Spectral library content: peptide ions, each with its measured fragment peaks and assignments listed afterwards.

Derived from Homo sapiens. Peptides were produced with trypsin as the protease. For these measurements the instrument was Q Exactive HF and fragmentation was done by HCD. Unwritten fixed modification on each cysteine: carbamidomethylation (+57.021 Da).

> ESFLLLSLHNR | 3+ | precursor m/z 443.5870
120.08: 1000 (imm F)
175.12: 545 (y1)
626.34: 442 (y5)
199.18: 388
114.09: 339
547.30: 317
739.42: 260 (y6)
129.10: 248
147.11: 236
110.07: 234 (imm H)
142.09: 225
743.44: 215
296.16: 211
426.23: 196 (y3)
136.08: 190
200.14: 190
744.45: 181
227.18: 170
183.11: 168
102.06: 165 (a1)
143.12: 165
173.13: 160
660.40: 159
157.13: 148
370.22: 147 (y6++)
312.26: 146
702.43: 146
589.35: 138
233.17: 138
572.35: 132
288.20: 131
539.31: 128 (y4)
502.33: 126
201.12: 123
185.13: 112
159.09: 112
272.17: 109
434.26: 109
101.07: 108
171.11: 105
Probability correct: 99%

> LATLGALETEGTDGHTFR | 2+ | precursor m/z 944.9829
1249.55: 1000 (y11)
1120.51: 956 (y10)
1490.68: 828 (y14)
1362.64: 738 (y12)
617.32: 716 (y5)
890.41: 682 (y8)
286.18: 486 (b3)
175.12: 479 (y1)
268.17: 434 (b3-H2O)
1019.46: 415 (y9)
1363.63: 404
509.31: 400 (b6-H2O)
1121.49: 368
881.45: 365
1082.50: 342
1433.66: 324 (y13)
438.28: 254 (b5-H2O)
322.19: 252 (y2)
185.13: 251 (b2)
935.96: 241 (precursor-H2O++)
356.22: 235
1231.55: 211 (y11-H2O)
791.38: 210
927.45: 206
912.49: 202
469.31: 196
527.32: 195 (b6)
242.15: 192 (internal-LGA)
343.20: 190 (internal-ATLG)
489.24: 180
508.29: 179
409.22: 175
1201.55: 170
618.32: 169
396.22: 166
926.50: 161
732.36: 160 (y6)
923.44: 158
325.19: 155
381.25: 154 (b4-H2O)
Probability correct: 99%